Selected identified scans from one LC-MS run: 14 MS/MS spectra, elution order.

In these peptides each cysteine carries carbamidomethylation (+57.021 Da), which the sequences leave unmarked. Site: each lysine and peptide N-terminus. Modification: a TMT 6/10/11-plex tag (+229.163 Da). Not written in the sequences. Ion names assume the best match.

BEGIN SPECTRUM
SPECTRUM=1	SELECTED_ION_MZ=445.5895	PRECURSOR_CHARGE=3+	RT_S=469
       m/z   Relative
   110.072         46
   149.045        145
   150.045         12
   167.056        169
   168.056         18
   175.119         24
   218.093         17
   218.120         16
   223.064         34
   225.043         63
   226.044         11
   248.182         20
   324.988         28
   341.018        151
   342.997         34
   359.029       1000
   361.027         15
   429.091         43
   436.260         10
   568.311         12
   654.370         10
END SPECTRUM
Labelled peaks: 110.07: imm(H); 175.12: y1; 568.31: b3; 654.37: y5
Matches: {"NSHLITHQR": 0.90}
Modified residues: only the fixed ones; Chemical formula: C54[13C]4H96N19[15N]O16; Share of listed intensity explained: 5%; Precursor neutral mass: 1333.747 Da

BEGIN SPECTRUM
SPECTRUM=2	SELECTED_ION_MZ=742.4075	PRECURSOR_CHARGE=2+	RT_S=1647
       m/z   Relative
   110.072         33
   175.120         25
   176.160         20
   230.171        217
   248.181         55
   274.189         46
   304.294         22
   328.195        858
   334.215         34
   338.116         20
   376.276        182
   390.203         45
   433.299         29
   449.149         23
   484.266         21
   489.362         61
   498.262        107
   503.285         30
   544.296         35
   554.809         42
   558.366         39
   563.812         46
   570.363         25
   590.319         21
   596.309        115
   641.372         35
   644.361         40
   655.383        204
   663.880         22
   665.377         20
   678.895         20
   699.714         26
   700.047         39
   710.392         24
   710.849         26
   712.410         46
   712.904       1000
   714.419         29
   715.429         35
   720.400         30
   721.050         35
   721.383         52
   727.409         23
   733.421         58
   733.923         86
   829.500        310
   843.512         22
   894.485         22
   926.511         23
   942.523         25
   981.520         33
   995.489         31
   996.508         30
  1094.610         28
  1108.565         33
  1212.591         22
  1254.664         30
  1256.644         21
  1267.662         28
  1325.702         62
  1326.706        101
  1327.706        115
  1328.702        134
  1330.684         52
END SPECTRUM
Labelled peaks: 230.17: whole tag; 376.28: y1; 489.36: y2; 390.20: b1; 981.52: y7; 503.29: b2; 1094.61: y8; 894.49: y6; 590.32: b3
Matches: {"CLSSCGTIK": 0.90}
Modified residues: only the fixed ones; Chemical formula: C56[13C]8H112N14[15N]2O19S2; Share of listed intensity explained: 12%; Precursor neutral mass: 1482.800 Da

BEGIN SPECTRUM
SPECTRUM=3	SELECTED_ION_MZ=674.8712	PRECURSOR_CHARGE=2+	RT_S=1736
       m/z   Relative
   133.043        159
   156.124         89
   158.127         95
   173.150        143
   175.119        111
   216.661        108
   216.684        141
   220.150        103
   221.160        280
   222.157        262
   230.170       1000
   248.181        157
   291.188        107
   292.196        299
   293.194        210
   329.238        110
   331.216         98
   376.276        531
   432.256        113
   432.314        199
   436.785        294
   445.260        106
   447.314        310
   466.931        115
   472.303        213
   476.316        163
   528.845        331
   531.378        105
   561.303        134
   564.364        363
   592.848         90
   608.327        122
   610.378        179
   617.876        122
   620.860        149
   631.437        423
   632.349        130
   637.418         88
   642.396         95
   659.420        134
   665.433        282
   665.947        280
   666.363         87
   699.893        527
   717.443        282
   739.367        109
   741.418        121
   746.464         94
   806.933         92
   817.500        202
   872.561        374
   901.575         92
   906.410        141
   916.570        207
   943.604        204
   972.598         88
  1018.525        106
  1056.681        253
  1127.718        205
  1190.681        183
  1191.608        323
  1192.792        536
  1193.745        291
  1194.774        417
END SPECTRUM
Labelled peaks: 230.17: whole tag; 376.28: y1; 447.31: y2; 610.38: y3; 608.33: b3; 741.42: y4; 739.37: b4; 445.26: b2; 1018.53: y6; 331.22: b1; 666.36: precursor-NH3²⁺
Matches: {"TNYMYAK": 0.90}
Modified residues: only the fixed ones; Chemical formula: C56[13C]8H99N11[15N]2O16S; Share of listed intensity explained: 21%; Precursor neutral mass: 1347.728 Da

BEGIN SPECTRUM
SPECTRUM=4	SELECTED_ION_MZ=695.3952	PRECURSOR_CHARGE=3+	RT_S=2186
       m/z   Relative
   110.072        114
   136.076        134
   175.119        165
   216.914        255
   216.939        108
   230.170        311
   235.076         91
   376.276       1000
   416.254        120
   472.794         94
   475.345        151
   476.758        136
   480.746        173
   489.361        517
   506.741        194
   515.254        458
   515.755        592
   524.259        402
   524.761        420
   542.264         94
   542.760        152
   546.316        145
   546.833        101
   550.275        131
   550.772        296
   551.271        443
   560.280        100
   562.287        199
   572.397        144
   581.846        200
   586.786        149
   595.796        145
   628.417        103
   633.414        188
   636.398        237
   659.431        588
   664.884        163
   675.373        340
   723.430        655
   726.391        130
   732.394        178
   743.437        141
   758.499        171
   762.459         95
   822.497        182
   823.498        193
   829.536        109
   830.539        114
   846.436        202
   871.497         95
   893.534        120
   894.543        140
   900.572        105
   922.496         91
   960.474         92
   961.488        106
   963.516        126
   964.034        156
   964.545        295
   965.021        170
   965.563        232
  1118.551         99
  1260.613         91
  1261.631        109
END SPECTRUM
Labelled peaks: 376.28: y1; 230.17: whole tag; 846.44: b11-NH3²⁺; 581.85: b6²⁺; 562.29: y8-NH3²⁺; 633.41: y4; 475.35: y2; 726.39: b8²⁺; 416.25: b3²⁺; 762.46: y5; 472.79: b4²⁺; 922.50: y6
Matches: {"DKELFACESAVK": 0.99}
Modified residues: only the fixed ones; Chemical formula: C84[13C]12H157N18[15N]3O27S; Share of listed intensity explained: 21%; Precursor neutral mass: 2083.164 Da

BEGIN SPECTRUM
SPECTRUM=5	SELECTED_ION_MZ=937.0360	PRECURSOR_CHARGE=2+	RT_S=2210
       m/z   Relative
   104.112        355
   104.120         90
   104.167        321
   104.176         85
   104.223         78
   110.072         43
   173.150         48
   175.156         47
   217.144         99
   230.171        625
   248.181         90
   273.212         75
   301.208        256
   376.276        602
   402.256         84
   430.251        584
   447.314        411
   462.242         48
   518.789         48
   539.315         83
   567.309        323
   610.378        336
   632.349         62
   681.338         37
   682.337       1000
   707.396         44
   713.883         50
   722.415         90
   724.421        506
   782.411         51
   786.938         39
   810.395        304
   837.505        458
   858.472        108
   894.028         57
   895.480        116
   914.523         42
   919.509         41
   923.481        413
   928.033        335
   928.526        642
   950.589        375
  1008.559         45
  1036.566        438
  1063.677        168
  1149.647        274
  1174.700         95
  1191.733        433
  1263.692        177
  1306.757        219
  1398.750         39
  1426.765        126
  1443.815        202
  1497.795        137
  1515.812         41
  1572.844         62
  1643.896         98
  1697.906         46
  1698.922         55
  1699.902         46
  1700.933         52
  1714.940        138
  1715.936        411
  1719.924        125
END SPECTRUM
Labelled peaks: 682.34: b4; 928.53: precursor-NH3²⁺; 230.17: whole tag; 376.28: y1; 430.25: b2; 724.42: y4; 837.51: y5; 1036.57: b7; 1191.73: y8; 923.48: b6; 447.31: y2; 950.59: y6; 610.38: y3; 928.03: precursor-H2O²⁺; 567.31: b3; 810.40: b5; 1149.65: b8; 301.21: b1; 1306.76: y9; 1443.82: y10; 1263.69: b9; 1063.68: y7; 1497.80: b11; 1426.77: b10; 895.48: a6; 1174.70: y8-NH3; 722.42: y10²⁺; 402.26: a2; 539.32: a3; 273.21: a1; 632.35: b9²⁺; 713.88: b10²⁺; 462.24: b6²⁺; 518.79: b7²⁺; 707.40: y4-NH3; 110.07: imm(H); 786.94: y11²⁺
Matches: {"AEHDQLLLNYAK": 0.99}
Modified residues: only the fixed ones; Chemical formula: C79[13C]8H139N19[15N]2O24; Share of listed intensity explained: 79%; Precursor neutral mass: 1872.057 Da

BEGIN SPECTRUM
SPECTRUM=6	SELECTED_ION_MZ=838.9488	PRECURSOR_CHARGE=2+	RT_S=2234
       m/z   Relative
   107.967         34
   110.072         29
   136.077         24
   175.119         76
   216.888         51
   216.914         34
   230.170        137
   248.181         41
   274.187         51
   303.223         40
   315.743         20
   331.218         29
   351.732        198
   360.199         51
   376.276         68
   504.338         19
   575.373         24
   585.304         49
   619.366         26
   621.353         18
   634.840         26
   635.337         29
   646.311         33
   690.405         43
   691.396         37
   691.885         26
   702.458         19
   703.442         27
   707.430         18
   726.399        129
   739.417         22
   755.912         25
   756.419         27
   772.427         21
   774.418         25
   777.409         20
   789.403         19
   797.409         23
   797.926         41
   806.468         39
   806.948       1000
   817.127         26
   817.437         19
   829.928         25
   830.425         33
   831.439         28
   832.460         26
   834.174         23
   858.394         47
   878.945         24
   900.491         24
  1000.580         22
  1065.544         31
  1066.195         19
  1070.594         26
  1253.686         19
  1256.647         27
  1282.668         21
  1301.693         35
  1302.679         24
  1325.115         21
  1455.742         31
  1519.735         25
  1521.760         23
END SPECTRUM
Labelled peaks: 806.95: precursor-CH4SO²⁺; 230.17: whole tag; 175.12: y1; 360.20: y3; 585.30: y5-NH3; 303.22: a1; 830.43: precursor-NH3²⁺; 331.22: b1; 1070.59: y10; 900.49: y8; 1282.67: y12-CH4SO; 772.43: y7; 777.41: b5; 1253.69: b10-CH4SO
Matches: {"TM[+15.9949]EAVQGLLEQGR": 0.90}
Modified residues: oxidation on M2; Chemical formula: C67[13C]4H122N19[15N]O24S; Share of listed intensity explained: 47%; Precursor neutral mass: 1675.883 Da

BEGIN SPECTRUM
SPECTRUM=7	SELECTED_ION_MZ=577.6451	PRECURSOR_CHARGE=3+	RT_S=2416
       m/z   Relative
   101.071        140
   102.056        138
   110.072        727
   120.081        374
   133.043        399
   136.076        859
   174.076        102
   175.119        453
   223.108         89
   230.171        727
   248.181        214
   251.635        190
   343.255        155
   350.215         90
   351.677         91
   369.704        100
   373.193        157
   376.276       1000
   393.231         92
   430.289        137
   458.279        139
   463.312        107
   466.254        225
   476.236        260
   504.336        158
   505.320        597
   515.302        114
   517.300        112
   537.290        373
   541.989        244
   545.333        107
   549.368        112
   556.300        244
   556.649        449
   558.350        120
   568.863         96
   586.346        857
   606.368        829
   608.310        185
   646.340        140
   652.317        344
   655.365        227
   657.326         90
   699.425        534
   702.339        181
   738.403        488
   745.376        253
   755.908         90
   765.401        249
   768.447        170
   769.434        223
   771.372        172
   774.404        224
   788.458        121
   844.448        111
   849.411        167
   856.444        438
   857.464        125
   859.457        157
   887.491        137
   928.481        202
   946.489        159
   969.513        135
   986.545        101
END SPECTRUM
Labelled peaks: 230.17: whole tag; 110.07: imm(H); 175.12: y1; 120.08: imm(F); 745.38: y6; 774.40: b5; 608.31: y5; 373.19: y6²⁺; 646.34: b4; 101.07: imm(Q); 102.06: imm(E); 887.49: b6; 969.51: b7-NH3; 517.30: b3; 844.45: y7; 986.55: b7
Matches: {"VGMEQLVHNATFR": 0.98}
Modified residues: only the fixed ones; Chemical formula: C73[13C]4H124N21[15N]O21S; Share of listed intensity explained: 24%; Precursor neutral mass: 1729.913 Da

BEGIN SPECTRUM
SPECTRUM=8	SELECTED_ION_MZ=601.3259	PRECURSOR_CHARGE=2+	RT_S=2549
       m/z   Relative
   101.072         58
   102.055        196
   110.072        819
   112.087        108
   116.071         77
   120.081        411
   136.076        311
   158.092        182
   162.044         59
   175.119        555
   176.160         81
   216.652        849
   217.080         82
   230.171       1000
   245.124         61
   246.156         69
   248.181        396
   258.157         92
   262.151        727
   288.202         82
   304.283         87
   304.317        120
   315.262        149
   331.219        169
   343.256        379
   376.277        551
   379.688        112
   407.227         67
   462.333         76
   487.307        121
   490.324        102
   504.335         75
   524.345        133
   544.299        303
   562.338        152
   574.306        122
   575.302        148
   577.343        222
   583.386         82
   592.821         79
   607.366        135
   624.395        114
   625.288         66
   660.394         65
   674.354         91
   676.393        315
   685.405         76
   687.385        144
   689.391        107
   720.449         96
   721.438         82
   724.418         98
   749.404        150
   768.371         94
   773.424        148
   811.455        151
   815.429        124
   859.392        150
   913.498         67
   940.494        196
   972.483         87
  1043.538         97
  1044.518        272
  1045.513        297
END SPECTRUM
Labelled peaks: 230.17: whole tag; 262.15: y2; 175.12: y1; 120.08: imm(F); 343.26: b1; 577.34: b3; 940.49: b6; 102.06: imm(E); 158.09: y1-NH3; 811.46: b5; 859.39: y7; 315.26: a1; 112.09: imm(R-NH3); 490.32: b2; 724.42: b4; 592.82: precursor-NH3²⁺; 462.33: a2; 625.29: y5; 245.12: y2-NH3
Matches: {"LFSFSESR": 0.99}
Modified residues: only the fixed ones; Chemical formula: C52[13C]4H85N12[15N]O16; Share of listed intensity explained: 39%; Precursor neutral mass: 1200.637 Da

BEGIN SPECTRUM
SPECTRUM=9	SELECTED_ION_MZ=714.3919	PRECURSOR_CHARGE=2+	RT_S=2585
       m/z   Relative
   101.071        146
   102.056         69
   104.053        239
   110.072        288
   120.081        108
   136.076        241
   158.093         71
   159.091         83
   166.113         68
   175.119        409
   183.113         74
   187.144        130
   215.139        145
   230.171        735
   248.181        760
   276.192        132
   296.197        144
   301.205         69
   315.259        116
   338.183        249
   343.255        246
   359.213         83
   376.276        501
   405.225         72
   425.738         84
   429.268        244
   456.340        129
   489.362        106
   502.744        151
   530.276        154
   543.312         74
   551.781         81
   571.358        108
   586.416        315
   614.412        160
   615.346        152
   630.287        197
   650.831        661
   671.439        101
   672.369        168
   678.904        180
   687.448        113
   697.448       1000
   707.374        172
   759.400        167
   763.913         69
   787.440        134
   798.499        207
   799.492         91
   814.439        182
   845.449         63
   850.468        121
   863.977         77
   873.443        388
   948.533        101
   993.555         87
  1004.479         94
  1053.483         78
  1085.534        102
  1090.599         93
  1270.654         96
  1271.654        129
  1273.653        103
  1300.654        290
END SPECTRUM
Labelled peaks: 230.17: whole tag; 175.12: y1; 338.18: y2; 343.26: b1; 136.08: imm(Y); 798.50: b5; 630.29: y4; 456.34: b2; 315.26: a1; 1085.53: y8; 1090.60: b7; 158.09: y1-NH3; 102.06: imm(E)
Matches: {"ILLNDYEYR": 0.99}
Modified residues: only the fixed ones; Chemical formula: C63[13C]4H103N14[15N]O19; Share of listed intensity explained: 23%; Precursor neutral mass: 1426.769 Da

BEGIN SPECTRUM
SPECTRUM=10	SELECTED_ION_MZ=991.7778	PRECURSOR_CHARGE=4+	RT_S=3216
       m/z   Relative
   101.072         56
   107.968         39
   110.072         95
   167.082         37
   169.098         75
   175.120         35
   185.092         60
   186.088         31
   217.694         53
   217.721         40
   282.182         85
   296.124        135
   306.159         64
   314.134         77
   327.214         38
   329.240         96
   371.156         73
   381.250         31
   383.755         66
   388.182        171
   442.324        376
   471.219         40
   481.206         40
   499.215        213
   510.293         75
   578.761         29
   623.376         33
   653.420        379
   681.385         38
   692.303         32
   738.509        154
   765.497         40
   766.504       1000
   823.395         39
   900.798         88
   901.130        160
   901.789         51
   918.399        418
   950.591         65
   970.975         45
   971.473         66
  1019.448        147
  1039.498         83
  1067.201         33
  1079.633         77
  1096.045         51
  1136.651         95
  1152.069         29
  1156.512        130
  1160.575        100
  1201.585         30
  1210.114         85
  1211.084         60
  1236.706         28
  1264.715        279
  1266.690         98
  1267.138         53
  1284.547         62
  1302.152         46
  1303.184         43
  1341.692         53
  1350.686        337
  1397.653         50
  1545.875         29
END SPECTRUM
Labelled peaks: 766.50: b5; 918.40: y7; 653.42: b4; 442.32: b2; 1350.69: y23²⁺; 1264.72: b10; 499.22: internal PSEGQ; 901.13: y23³⁺+i; 738.51: a5; 1019.45: y8; 296.12: internal PSE-H2O; 1156.51: y9; 1160.58: y19²⁺; 329.24: b1; 110.07: imm(H); 1136.65: b9; 900.80: y23³⁺; 282.18: internal PAL; 1210.11: y20²⁺; 1039.50: y17²⁺; 1079.63: b8; 314.13: internal PSE; 169.10: internal PA; 510.29: internal PALVE; 371.16: internal PSEG; 971.47: y16²⁺+i; 950.59: b7; 306.16: y2; 1284.55: y10; 185.09: internal PS; 101.07: imm(Q); 1341.69: y23-H2O²⁺; 1096.05: y18²⁺; 1397.65: y11; 1302.15: y22²⁺; 970.98: y16²⁺; 167.08: internal PS-H2O; 175.12: y1; 623.38: internal PALVEI; 692.30: y5; 186.09: internal GQ; 381.25: internal PALV; 1201.59: y20-NH3²⁺; 1152.07: y19-NH3²⁺; 578.76: y9²⁺; 1545.88: b13
Matches: {"VIPNLPSEGQPALVEIHSLETLLQHTPEQEEMR": 0.99}
Modified residues: only the fixed ones; Chemical formula: C171[13C]4H284N45[15N]O56S; Share of listed intensity explained: 86%; Precursor neutral mass: 3963.082 Da

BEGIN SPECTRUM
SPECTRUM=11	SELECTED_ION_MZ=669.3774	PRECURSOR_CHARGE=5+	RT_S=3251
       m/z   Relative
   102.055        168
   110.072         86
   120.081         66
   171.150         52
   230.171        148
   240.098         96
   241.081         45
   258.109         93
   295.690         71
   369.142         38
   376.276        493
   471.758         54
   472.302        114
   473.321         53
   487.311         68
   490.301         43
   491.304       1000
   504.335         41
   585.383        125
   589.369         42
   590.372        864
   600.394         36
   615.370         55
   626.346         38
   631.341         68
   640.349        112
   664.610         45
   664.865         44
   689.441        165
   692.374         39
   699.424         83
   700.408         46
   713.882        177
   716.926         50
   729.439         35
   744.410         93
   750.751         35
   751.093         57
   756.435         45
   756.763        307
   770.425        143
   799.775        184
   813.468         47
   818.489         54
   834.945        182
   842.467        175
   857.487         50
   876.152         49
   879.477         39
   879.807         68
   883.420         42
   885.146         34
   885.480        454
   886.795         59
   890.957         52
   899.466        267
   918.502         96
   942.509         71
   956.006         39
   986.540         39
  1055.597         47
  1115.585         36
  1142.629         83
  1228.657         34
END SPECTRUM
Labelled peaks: 491.30: y2; 590.37: y3; 376.28: y1; 885.48: b18³⁺; 756.76: b15³⁺; 899.47: b13²⁺; 799.78: b16³⁺; 834.95: b12²⁺; 713.88: b10²⁺; 842.47: b17³⁺; 102.06: imm(E); 689.44: y4; 230.17: whole tag; 770.43: b11²⁺; 585.38: b3; 472.30: b2; 640.35: b9²⁺; 240.10: internal EQ-H2O; 918.50: b19³⁺; 258.11: internal EQ; 744.41: internal KEQE; 110.07: imm(H); 699.42: b4; 1142.63: b8; 295.69: y3²⁺; 942.51: b6; 487.31: internal KE; 631.34: b9-H2O²⁺; 120.08: imm(F); 615.37: internal KEQ; 818.49: y5; 890.96: b13-NH3²⁺; 716.93: y8²⁺; 1055.60: b7; 813.47: b5; 956.01: b14²⁺; 600.39: internal EIK; 729.44: internal EEIK
Matches: {"ELINNELSHFLEEIKEQEVVDK": 0.99}
Modified residues: only the fixed ones; Chemical formula: C141[13C]12H247N32[15N]3O47; Share of listed intensity explained: 85%; Precursor neutral mass: 3341.851 Da

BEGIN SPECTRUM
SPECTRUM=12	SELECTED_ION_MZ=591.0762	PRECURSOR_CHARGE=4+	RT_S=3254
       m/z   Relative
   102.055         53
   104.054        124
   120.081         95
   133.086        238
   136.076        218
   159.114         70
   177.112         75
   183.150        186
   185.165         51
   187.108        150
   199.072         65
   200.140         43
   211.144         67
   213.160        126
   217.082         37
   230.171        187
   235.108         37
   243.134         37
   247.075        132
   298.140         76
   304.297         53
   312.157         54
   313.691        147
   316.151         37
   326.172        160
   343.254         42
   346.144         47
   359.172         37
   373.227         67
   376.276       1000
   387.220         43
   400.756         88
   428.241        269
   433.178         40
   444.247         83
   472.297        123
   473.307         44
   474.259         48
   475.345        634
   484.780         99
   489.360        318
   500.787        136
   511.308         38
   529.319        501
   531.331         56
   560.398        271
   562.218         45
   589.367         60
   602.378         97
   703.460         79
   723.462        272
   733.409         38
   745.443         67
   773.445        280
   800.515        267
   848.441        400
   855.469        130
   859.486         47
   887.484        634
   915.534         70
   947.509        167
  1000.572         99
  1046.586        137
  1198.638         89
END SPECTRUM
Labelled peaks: 376.28: y1; 475.35: y2; 887.48: b6; 529.32: b3; 773.45: b5; 800.52: y5; 230.17: whole tag; 183.15: internal PI-CO; 326.17: internal DPI; 187.11: internal SV; 1046.59: y7; 247.08: internal MD; 104.05: imm(M); 472.30: b2; 1000.57: b7; 120.08: imm(F); 1198.64: b9-H2O; 400.76: y5²⁺; 703.46: y4; 298.14: internal ESV-H2O; 159.11: internal SV-CO; 915.53: y6; 211.14: internal PI; 745.44: a5; 199.07: internal ES-H2O; 102.06: imm(E); 346.14: internal VMD; 859.49: a6; 343.25: b1; 433.18: internal SVMD; 511.31: b3-H2O; 359.17: internal PFN; 243.13: internal IE; 217.08: internal ES; 316.15: internal ESV
Matches: {"LEGPFNIESVMDPIDVK": 0.99}
Modified residues: only the fixed ones; Chemical formula: C101[13C]8H175N21[15N]2O32S; Share of listed intensity explained: 61%; Precursor neutral mass: 2360.276 Da
Likely co-fragmented peptide: TVTAMDVVYALK (3+), giving 489.36: y2; 560.40: y3; 723.46: y4; 733.41: b5; 848.44: b6; 947.51: b7

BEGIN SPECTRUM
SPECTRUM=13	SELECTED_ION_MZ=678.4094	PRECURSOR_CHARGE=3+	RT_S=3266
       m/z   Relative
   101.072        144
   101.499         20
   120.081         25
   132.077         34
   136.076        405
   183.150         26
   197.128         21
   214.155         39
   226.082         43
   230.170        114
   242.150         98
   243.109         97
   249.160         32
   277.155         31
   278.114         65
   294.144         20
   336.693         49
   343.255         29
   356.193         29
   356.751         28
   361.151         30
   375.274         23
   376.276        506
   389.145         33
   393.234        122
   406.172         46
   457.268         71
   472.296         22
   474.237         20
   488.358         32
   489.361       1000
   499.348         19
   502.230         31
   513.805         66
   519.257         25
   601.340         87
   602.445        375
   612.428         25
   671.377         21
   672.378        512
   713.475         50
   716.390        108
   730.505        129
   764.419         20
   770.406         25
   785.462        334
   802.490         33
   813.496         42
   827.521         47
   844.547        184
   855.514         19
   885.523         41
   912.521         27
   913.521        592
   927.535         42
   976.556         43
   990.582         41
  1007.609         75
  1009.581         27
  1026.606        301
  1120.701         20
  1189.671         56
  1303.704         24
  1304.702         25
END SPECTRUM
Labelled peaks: 489.36: y2; 913.52: b6; 672.38: b4; 376.28: y1; 136.08: imm(Y); 602.45: y3; 785.46: b5; 1026.61: b7; 844.55: y5; 101.07: imm(Q); 730.51: y4; 230.17: whole tag; 242.15: internal LQ; 243.11: internal NQ; 601.34: b3; 1007.61: y6; 278.11: internal YN; 1189.67: b8; 713.48: y4-NH3; 827.52: y5-NH3; 406.17: internal YNQ; 990.58: y6-NH3; 885.52: a6; 214.16: internal LQ-CO; 249.16: internal LY-CO; 277.16: internal LY; 356.19: internal NQI; 343.26: b1; 1009.58: b7-NH3; 1304.70: b9+i; 519.26: internal QLYN; 1303.70: b9; 472.30: b2; 1120.70: y7
Matches: {"IEEALQLYNQIIK": 0.99}
Modified residues: only the fixed ones; Chemical formula: C88[13C]8H159N19[15N]2O26; Share of listed intensity explained: 83%; Precursor neutral mass: 2032.206 Da

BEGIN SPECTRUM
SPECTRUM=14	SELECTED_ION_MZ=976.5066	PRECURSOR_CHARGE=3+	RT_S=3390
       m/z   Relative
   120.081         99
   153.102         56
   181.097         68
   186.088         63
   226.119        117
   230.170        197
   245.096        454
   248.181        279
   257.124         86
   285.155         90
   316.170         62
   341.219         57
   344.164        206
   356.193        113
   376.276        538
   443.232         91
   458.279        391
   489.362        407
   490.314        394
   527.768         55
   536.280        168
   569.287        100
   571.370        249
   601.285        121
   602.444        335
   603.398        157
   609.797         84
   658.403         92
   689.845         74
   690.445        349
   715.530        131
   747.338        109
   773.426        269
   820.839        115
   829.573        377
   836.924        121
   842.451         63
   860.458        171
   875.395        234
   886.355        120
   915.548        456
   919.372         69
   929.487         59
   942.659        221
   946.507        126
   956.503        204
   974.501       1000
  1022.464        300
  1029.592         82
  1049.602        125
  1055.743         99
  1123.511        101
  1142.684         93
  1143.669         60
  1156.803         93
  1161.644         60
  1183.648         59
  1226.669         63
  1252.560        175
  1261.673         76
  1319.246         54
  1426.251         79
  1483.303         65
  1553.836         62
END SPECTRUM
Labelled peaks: 376.28: y1; 489.36: y2; 829.57: y5; 602.44: y3; 1022.46: b8; 875.40: b7; 942.66: y6; 230.17: whole tag; 1252.56: b10; 715.53: y4; 747.34: b5; 1123.51: b9; 1055.74: y7; 120.08: imm(F); 1156.80: y8; 341.22: internal LIN
Matches: {"GESEDGAFTECNNMTLINLLLK": 0.99}
Modified residues: only the fixed ones; Chemical formula: C120[13C]8H209N29[15N]2O42S2; Share of listed intensity explained: 31%; Precursor neutral mass: 2926.498 Da

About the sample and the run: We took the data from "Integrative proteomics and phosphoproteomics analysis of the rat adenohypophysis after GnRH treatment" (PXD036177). Species: Rattus norvegicus. Recorded for this sample: material: adenohypophysis; multiplexed conditions: negative control and GnRH (gonadorelin) treated. enzyme=trypsin. The spectra come from Q Exactive HF, and fragmentation was by HCD.